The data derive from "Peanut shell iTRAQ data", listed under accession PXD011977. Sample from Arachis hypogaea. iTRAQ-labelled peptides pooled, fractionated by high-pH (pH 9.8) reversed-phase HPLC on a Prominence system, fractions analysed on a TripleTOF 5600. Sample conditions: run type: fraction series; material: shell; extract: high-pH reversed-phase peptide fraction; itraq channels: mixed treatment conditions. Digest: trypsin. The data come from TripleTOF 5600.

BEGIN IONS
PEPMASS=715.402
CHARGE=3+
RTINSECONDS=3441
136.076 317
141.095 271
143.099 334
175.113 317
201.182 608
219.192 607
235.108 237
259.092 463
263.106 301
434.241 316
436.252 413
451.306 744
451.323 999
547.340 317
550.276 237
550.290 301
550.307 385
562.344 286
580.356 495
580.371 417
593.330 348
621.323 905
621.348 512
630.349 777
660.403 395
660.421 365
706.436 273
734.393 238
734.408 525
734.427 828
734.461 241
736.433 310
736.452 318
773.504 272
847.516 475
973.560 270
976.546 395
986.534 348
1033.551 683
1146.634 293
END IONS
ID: [iTRAQ8plex]-MNALLEGLFDGVEK[iTRAQ8plex] (confident, 99%)
Matched intensity: 39% | Backbone bonds with an ion: 11 of 13 | Residues the ladder does not order: F9-D10, G11-V12
Peak identities: {"y1": 451.323, "y2": 580.356, "y4": 736.452, "b1": 436.252, "b2": 550.290, "b3": 621.323, "b4": 734.427, "b5": 847.516, "b6": 976.546, "b7": 1033.551, "b8": 1146.634, "y2-H2O": 562.344, "a3": 593.330}